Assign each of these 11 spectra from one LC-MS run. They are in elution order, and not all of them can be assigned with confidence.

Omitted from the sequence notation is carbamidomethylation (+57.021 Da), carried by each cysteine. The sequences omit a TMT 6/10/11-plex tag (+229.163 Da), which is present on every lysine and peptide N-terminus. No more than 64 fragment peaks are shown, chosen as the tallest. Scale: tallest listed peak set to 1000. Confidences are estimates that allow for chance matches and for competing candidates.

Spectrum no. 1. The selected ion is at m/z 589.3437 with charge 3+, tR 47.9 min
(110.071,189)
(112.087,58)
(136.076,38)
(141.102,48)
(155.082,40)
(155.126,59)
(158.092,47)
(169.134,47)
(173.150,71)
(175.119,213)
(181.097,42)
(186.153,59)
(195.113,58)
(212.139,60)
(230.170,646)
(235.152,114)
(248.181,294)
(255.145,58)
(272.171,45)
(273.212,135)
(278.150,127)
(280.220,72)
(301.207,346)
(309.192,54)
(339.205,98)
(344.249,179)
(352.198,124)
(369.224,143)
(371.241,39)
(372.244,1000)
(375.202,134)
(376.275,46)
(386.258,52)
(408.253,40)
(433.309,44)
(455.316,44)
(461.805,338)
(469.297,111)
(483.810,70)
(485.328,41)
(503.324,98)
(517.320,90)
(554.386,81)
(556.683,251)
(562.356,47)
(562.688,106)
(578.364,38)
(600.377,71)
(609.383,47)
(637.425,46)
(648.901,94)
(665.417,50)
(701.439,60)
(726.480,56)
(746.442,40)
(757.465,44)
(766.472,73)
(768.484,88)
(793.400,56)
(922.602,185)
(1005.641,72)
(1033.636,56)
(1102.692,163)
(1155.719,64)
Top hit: AAPPPT[+79.9663]PVKPPR (99%)
Formula: C73[13C]8H135N18[15N]2O21P; Source protein: Caveolae-associated protein 3 (CAVIN3, Q969G5); Organism: Homo sapiens; Precursor neutral mass: 1765.009 Da; Order taken from the database: P4-T6, P7-V8
Peaks accounted for: 112.09 is R-NH3 immonium, 158.09 is y1-NH3, 175.12 is y1, 195.11 is internal PP, 230.17 is cleaved tag, 255.15 is y2-NH3, 272.17 is y2, 273.21 is a1, 301.21 is b1, 344.25 is a2, 352.20 is y3-NH3, 369.22 is y3, 372.24 is b2, 455.32 is internal KP, 461.81 is y6^2+, 469.30 is b3, 503.32 is y7-H3PO4^2+, 554.39 is internal PVK, 556.68 is parent-H3PO4^3+, 600.38 is y9-H3PO4^2+, 648.90 is y10-H3PO4^2+, 726.48 is y4, 746.44 is b6-H3PO4, 922.60 is y6, 1005.64 is y7-H3PO4, 1102.69 is y8-H3PO4

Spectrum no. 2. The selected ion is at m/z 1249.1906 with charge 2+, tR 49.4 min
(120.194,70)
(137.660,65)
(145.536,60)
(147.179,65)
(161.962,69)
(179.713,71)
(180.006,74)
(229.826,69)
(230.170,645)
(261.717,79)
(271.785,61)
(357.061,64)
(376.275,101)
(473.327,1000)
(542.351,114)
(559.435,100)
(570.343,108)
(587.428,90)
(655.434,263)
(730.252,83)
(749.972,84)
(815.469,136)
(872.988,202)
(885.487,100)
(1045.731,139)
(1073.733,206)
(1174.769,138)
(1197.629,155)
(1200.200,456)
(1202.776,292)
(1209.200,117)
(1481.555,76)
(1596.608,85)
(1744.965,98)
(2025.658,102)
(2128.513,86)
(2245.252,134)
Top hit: KKEEPSQNDIS[+79.9663]PK picked at isotope +1 (70%); or KKEEPS[+79.9663]Q[+0.9840]NDISPK (5%)
Precursor neutral mass: 2496.367 Da (M+1 peak)
Peaks accounted for under the best match: 230.17 is cleaved tag, 376.28 is y1, 473.33 is y2, 542.35 is y3-H3PO4, 559.44 is a1, 587.43 is b1, 655.43 is y4-H3PO4, 1045.73 is a3, 1073.73 is b3, 1174.77 is a4, 1202.78 is b4

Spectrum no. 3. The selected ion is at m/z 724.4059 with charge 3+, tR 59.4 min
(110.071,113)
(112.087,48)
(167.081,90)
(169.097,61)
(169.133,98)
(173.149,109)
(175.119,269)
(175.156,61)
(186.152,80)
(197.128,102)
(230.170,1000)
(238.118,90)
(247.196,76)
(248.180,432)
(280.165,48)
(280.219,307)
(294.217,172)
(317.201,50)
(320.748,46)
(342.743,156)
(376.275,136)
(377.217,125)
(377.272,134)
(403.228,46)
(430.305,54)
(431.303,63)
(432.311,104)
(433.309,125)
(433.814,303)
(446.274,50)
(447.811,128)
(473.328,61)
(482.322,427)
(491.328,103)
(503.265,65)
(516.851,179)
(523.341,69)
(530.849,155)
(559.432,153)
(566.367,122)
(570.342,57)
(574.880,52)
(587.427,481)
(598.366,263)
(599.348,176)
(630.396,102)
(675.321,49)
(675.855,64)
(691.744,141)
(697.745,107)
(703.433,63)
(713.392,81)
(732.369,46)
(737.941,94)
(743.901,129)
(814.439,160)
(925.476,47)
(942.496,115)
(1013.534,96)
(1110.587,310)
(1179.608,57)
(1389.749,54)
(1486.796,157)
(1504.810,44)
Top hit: KPPLSPAQT[+79.9663]NPVVQ[+0.9840]R (60%)
Precursor neutral mass: 2170.196 Da
Peaks accounted for: 112.09 is R-NH3 immonium, 175.12 is y1, 230.17 is cleaved tag, 294.22 is b1^2+, 342.74 is b2^2+, 403.23 is y3, 447.81 is b4^2+, 482.32 is b5-H2O^2+, 491.33 is b5^2+, 530.85 is b6-H2O^2+, 559.43 is a1, 566.37 is b7-H2O^2+, 587.43 is b1, 599.35 is y5, 630.40 is b8-H2O^2+, 691.74 is parent-H3PO4^3+, 713.39 is y6, 737.94 is b10-H3PO4^2+, 743.90 is y14-H3PO4^2+, 1179.61 is y11-H3PO4, 1389.75 is y13-H3PO4, 1486.80 is y14-H3PO4

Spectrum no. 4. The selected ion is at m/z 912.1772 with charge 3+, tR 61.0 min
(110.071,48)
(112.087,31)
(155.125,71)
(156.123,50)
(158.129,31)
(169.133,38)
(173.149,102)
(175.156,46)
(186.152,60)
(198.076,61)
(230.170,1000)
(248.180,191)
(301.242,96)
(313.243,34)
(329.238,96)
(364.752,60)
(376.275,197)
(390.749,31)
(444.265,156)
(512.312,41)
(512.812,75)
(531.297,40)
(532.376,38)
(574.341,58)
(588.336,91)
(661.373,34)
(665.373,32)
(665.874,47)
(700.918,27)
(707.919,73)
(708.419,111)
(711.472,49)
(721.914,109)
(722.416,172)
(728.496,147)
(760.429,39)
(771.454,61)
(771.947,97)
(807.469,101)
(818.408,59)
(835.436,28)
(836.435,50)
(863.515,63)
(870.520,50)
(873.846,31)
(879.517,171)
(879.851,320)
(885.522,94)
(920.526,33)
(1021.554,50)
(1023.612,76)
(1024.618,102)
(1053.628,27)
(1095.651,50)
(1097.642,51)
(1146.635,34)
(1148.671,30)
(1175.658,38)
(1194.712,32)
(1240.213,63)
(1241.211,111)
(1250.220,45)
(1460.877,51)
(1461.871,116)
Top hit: VDSGTEKPGLVAPES[+79.9663]PVRK picked at isotope +1 (99%)
Formula: C109[13C]12H205N27[15N]3O38P; Source protein: Microtubule-associated serine/threonine-protein kinase 4 (MAST4, O15021); Organism: Homo sapiens; Precursor neutral mass: 2733.510 Da (M+1 peak); Order taken from the database: G4-E6, P8-G9, A12-S15, P16-V17
Peaks accounted for: 112.09 is R-NH3 immonium, 230.17 is cleaved tag, 301.24 is a1, 329.24 is b1, 364.75 is y4^2+, 376.28 is y1, 444.27 is b2, 512.31 is y7-H3PO4^2+, 512.81 is y7-H3PO4^2+ isotope, 531.30 is b3, 532.38 is y2, 588.34 is b7^2+, 665.37 is b9^2+, 665.87 is b9^2+ isotope, 711.47 is y4-NH3, 721.91 is b10^2+, 722.42 is b10^2+ isotope, 728.50 is y4, 771.45 is b11^2+, 818.41 is b6, 1023.61 is y7-H3PO4, 1024.62 is y15-H3PO4^2+, 1175.66 is b7, 1460.88 is y12-H3PO4, 1461.87 is y12-H3PO4 isotope

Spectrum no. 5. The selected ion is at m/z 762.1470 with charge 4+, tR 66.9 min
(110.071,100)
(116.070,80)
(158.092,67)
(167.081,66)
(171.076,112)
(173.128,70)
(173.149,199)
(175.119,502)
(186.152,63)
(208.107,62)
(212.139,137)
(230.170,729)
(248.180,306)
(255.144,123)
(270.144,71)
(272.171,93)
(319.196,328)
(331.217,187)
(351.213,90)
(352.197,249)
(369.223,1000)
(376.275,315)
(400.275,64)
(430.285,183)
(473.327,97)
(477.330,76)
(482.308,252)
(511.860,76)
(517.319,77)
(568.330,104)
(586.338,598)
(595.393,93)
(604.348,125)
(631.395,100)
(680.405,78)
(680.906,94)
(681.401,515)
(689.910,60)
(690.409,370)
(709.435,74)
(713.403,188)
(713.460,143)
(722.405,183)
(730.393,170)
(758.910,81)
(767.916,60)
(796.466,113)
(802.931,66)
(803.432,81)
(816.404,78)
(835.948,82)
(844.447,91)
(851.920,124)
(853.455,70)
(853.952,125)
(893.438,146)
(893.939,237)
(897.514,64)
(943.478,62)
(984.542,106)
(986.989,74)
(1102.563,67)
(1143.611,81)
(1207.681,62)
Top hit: TVSSPPTS[+79.9663]PRPGSAATVSASTSNIIPPR picked at isotope +1 (55%); or TVSSPPT[+79.9663]SPRPGSAATVSASTSNIIPPR picked at isotope +1 (20%); or TVSS[+79.9663]PPTSPRPGSAATVSASTSNIIPPR picked at isotope +1 (10%); or TVSSPPTSPRPGS[+79.9663]AATVSASTSNIIPPR picked at isotope +1 (10%)
Positional isomers that this scan does not fully resolve.
Source protein: Signal recognition particle subunit SRP72 (SRP72, O76094); Organism: Homo sapiens; Precursor neutral mass: 3044.559 Da (M+1 peak)
Peaks accounted for under the best match: 158.09 is y1-NH3, 175.12 is y1, 230.17 is cleaved tag, 255.14 is y2-NH3, 272.17 is y2, 331.22 is b1, 351.21 is y3-H2O, 352.20 is y3-NH3, 369.22 is y3, 430.29 is b2, 482.31 is y4, 517.32 is b3, 586.34 is b4-H2O, 595.39 is y5, 604.35 is b4, 709.44 is y6, 796.47 is y7, 802.93 is b15-H3PO4^2+, 803.43 is b15-H3PO4^2+ isotope, 816.40 is b14^2+, 851.92 is b15^2+, 853.46 is b16-H3PO4^2+, 853.95 is b16-H3PO4^2+ isotope, 893.44 is b16-H2O^2+, 893.94 is b16-NH3^2+, 897.51 is y8, 984.54 is y9, 986.99 is b18-NH3^2+

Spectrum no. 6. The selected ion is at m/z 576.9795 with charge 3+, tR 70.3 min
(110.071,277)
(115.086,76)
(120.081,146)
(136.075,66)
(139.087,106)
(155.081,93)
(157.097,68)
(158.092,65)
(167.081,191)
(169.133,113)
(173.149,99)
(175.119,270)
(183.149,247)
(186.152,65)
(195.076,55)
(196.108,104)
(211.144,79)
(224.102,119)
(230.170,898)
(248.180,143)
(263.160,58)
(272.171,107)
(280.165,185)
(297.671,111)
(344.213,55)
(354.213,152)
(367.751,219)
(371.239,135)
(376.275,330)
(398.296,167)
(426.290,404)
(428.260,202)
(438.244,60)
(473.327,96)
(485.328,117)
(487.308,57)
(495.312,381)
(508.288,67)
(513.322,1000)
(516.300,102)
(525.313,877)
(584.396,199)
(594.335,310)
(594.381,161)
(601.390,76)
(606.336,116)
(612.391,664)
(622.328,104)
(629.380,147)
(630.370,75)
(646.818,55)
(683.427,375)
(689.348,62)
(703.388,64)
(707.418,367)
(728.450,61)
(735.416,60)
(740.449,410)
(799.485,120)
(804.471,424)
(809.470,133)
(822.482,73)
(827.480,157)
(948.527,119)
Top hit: PVSVAGSPLS[+79.9663]PGPVR (99%)
Formula: C71[13C]4H127N19[15N]O24P; Source protein: Insulin receptor substrate 2 (IRS2, Q9Y4H2); Organism: Homo sapiens; Precursor neutral mass: 1727.917 Da; Order taken from the database: P1-V2, P8-S10, P13-V14
Peaks accounted for: 155.08 is internal PG, 158.09 is y1-NH3, 175.12 is y1, 183.15 is internal PL-CO, 211.14 is internal PL, 230.17 is cleaved tag, 263.16 is y5^2+, 297.67 is y6-H3PO4^2+, 354.21 is y3-NH3, 371.24 is y3, 398.30 is a2, 426.29 is b2, 428.26 is y4, 485.33 is a3, 495.31 is b3-H2O, 508.29 is y5-NH3, 513.32 is b3, 525.31 is y5, 584.40 is a4, 594.34 is y6-H3PO4, 594.38 is b4-H2O, 612.39 is b4, 683.43 is b5, 707.42 is y7-H3PO4, 740.45 is b6, 799.49 is a7, 804.47 is y8-H3PO4, 809.47 is b7-H2O, 827.48 is b7, 948.53 is y10-H3PO4

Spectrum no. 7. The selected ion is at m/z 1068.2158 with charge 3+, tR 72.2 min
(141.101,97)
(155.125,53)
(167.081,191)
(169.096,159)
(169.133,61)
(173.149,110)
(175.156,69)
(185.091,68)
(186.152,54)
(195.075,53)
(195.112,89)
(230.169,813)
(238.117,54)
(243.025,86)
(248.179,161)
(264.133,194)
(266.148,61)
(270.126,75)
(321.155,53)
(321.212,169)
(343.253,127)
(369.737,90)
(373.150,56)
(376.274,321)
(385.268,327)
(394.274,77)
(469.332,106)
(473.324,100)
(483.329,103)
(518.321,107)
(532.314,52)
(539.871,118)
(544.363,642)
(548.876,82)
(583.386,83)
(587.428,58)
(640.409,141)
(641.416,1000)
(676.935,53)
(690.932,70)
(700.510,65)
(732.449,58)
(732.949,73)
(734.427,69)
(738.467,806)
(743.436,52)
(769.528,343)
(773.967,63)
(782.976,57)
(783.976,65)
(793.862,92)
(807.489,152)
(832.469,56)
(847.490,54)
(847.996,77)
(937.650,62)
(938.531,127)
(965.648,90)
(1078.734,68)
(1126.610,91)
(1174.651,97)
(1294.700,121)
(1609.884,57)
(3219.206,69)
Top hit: LKS[+79.9663]PVLSNTTTEPASTMS[+79.9663]PPPAK picked at isotope +1 (99%)
Formula: C126[13C]12H234N29[15N]3O47P2S; Source protein: Ubiquitin carboxyl-terminal hydrolase 36 (USP36, Q9P275); Organism: Homo sapiens; Precursor neutral mass: 3201.626 Da (M+1 peak); Order taken from the database: S3-V5, L6-S18, P21-A22
Peaks accounted for: 141.10 is internal PA-CO, 169.10 is internal PA, 195.11 is internal PP, 230.17 is cleaved tag, 266.15 is internal PPA, 321.21 is y4^2+, 343.25 is b1, 369.74 is y5^2+, 376.27 is y1, 385.27 is b3-H3PO4^2+, 483.33 is b5-H3PO4^2+, 532.31 is b5^2+, 539.87 is b6-H3PO4^2+, 544.36 is y3, 583.39 is b7-H3PO4^2+, 640.41 is b8-H3PO4^2+, 641.42 is y4, 690.93 is b9-H3PO4^2+, 700.51 is b2, 738.47 is y5, 769.53 is b3-H3PO4, 807.49 is y6-H3PO4, 938.53 is y7-H3PO4, 965.65 is b5-H3PO4, 1078.73 is b6-H3PO4, 1126.61 is y9-H3PO4, 1294.70 is y11-H3PO4

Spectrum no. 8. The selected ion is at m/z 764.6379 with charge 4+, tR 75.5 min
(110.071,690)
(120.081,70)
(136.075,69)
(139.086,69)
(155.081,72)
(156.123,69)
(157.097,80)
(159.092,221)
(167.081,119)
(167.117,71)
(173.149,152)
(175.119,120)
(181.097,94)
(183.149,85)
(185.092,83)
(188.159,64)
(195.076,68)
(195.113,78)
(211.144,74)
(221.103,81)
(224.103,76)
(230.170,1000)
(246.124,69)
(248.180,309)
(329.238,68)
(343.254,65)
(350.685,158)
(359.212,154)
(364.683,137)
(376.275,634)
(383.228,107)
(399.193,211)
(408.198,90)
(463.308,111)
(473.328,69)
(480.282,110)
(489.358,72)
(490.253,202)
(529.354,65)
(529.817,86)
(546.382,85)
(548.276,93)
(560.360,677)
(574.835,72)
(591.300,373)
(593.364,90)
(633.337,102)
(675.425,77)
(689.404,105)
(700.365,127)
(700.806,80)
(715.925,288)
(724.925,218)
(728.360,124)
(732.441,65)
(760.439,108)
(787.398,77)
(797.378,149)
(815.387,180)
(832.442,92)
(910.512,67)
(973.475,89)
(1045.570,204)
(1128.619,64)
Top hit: EMTHSWPPPLTAIHT[+79.9663]PSTAEPSK picked at isotope +2 (95%)
Formula: C128[13C]8H212N31[15N]2O42PS; Source protein: AF4/FMR2 family member 1 (AFF1, P51825); Organism: Homo sapiens; Precursor neutral mass: 3054.522 Da (M+2 peak); Order taken from the database: W6-T15, P16-T18
Peaks accounted for: 110.07 is H immonium, 157.10 is internal PS-CO, 159.09 is W immonium, 167.08 is internal PS-H2O, 167.12 is internal PP-CO, 183.15 is internal PL-CO, 185.09 is internal PS, 195.11 is internal PP, 211.14 is internal PL, 230.17 is cleaved tag, 359.21 is b1, 364.68 is b4^2+, 376.28 is y1, 383.23 is internal PLTA, 399.19 is b5-H2O^2+, 408.20 is b5^2+, 463.31 is y2, 480.28 is internal PPLTA, 490.25 is b2, 560.36 is y3, 591.30 is b3, 593.36 is internal PPLTAI, 633.34 is y10-H3PO4^2+, 689.40 is y4, 700.37 is a4, 728.36 is b4, 760.44 is y5, 787.40 is a5, 797.38 is b5-H2O, 815.39 is b5, 1045.57 is y8, 1128.62 is y9-H3PO4

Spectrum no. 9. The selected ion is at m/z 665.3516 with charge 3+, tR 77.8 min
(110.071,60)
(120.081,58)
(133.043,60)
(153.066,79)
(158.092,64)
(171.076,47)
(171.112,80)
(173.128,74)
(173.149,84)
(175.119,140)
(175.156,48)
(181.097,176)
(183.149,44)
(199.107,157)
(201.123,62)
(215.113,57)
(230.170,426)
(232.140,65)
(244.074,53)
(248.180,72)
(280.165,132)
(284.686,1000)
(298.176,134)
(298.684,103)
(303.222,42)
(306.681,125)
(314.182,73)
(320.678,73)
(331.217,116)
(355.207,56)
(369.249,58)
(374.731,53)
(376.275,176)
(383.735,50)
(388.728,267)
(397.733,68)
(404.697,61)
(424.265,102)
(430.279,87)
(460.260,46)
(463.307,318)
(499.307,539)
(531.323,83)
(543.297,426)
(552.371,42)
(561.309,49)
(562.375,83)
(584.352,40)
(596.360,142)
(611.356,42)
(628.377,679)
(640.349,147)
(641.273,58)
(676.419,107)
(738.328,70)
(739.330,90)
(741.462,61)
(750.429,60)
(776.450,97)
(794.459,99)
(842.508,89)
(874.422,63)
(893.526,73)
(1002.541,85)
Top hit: TVS[+79.9663]PPTVCTIPTVVGR picked at isotope +1 (99%)
Formula: C81[13C]4H147N21[15N]O28PS; Source protein: Poly(A) polymerase gamma (PAPOLG, Q9BWT3); Organism: Homo sapiens; Precursor neutral mass: 1993.033 Da (M+1 peak); Order taken from the database: V2-V7, T12-V14
Peaks accounted for: 133.04 is C(cam) immonium, 158.09 is y1-NH3, 175.12 is y1, 215.11 is y2-NH3, 230.17 is cleaved tag, 232.14 is y2, 280.17 is internal PTV-H2O, 298.18 is internal PTV, 303.22 is a1, 314.18 is y3-NH3, 331.22 is b1, 499.31 is b3-H3PO4, 531.32 is y5, 596.36 is b4-H3PO4, 611.36 is y6-NH3, 628.38 is y6, 741.46 is y7, 794.46 is b6-H3PO4, 842.51 is y8, 874.42 is b6-H2O, 893.53 is b7-H3PO4, 1002.54 is y9

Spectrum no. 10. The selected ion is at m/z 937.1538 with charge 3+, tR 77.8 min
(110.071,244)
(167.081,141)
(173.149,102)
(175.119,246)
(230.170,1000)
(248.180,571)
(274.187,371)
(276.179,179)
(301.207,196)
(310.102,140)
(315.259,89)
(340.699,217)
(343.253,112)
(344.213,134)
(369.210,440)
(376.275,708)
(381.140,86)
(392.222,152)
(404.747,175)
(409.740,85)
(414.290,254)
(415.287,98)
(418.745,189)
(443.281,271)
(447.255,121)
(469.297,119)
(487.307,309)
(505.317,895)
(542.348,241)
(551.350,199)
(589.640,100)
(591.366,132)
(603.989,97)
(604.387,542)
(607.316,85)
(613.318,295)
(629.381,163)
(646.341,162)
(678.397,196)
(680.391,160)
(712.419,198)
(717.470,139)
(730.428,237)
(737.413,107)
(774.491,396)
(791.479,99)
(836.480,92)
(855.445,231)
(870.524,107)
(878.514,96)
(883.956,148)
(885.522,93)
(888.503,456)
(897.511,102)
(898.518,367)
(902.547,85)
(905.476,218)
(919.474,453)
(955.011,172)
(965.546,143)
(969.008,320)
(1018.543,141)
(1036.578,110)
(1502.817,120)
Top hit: NVVSTPAPS[+79.9663]PDASQLASSLSSQK (90%); or NVVSTPAPSPDAS[+79.9663]QLASSLSSQK (10%)
Positional isomers that this scan does not fully resolve.
Formula: C111[13C]8H200N29[15N]2O44P; Source protein: LIM domain only protein 7 (LMO7, Q8WWI1); Organism: Homo sapiens; Precursor neutral mass: 2808.440 Da; Order taken from the database: P6-A7, P8-L15, S21-Q22
Peaks accounted for under the best match: 230.17 is cleaved tag, 344.21 is b1, 376.28 is y1, 415.29 is a2, 443.28 is b2, 487.31 is y2-NH3, 542.35 is b3, 591.37 is y3, 629.38 is b4, 678.40 is y4, 712.42 is b5-H2O, 730.43 is b5, 791.48 is y5, 870.52 is a7, 878.51 is y6, 898.52 is b7, 965.55 is y7, 1036.58 is y8

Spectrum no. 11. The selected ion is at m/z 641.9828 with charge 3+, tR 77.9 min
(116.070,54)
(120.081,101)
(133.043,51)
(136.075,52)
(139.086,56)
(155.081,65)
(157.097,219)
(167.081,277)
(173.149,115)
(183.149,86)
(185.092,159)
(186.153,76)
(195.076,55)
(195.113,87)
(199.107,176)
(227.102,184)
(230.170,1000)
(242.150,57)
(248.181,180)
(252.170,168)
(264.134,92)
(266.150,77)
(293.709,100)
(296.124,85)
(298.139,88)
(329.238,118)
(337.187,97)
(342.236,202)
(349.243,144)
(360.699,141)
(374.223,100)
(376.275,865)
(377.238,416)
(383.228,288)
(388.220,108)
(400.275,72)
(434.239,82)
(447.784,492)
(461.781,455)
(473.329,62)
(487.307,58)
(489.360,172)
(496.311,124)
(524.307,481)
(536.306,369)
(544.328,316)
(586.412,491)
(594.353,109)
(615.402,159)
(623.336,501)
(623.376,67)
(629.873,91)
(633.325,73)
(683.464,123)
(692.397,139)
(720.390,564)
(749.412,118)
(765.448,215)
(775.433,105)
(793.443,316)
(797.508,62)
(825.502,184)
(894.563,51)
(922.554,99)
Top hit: FFVS[+79.9663]TPSQPSCK picked at isotope +1 (50%); or FFVST[+79.9663]PSQPSCK picked at isotope +1 (40%); or FFVS[+79.9663]TPSQ[+0.9840]PSCK (5%)
Source protein: Transient receptor potential cation channel subfamily M member 7 (TRPM7, Q96QT4); Organism: Homo sapiens; Precursor neutral mass: 1922.927 Da (M+1 peak)
Peaks accounted for under the best match: 120.08 is F immonium, 133.04 is C(cam) immonium, 230.17 is cleaved tag, 349.24 is a1, 360.70 is y4^2+, 376.28 is y1, 377.24 is b1, 496.31 is a2, 524.31 is b2, 536.31 is y2, 623.34 is y3, 623.38 is b3, 692.40 is b4-H3PO4, 720.39 is y4, 793.44 is b5-H3PO4

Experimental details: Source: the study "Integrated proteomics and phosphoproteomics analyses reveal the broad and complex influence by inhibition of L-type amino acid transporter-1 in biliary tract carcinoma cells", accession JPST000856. Taxonomy: Homo sapiens. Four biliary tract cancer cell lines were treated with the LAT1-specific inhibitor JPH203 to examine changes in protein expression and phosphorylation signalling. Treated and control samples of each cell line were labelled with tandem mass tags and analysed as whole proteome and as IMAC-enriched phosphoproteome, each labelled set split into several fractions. Experimental condition: strain: HuCCT1; material: biliary tract cancer cells; extract: IMAC phosphopeptide enrichment. Digestion protease: trypsin. Spectrometer: Q Exactive.